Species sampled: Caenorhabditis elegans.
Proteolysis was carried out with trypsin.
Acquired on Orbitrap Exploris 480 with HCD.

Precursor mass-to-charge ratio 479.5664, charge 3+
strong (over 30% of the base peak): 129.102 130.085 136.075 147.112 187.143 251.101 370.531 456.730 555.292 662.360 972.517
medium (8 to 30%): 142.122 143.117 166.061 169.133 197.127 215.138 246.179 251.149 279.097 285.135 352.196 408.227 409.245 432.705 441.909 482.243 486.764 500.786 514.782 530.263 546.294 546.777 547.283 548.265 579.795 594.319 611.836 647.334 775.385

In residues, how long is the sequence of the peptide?
Residues: 12.

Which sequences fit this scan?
{"DYVFHQVTDQGK": 0.99}

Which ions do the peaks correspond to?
[(147.112, "y1 +K"), (548.265, "y5"), (647.334, "y6 +V"), (775.385, "y7 +Q"), (456.730, "y8++ +H"), (530.263, "y9++ +F"), (579.795, "y10++ +V"), (279.097, "b2 +DY"), (129.102, "y1-H2O"), (130.085, "y1-NH3"), (251.101, "a2"), (136.075, "immonium Y")]

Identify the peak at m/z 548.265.
The peak at m/z 548.265 is y5: the last 5 residues (TDQGK), charge 1+.

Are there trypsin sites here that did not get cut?
Zero missed sites.

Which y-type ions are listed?
y1, y5, y6, y7, y8, y9 and y10.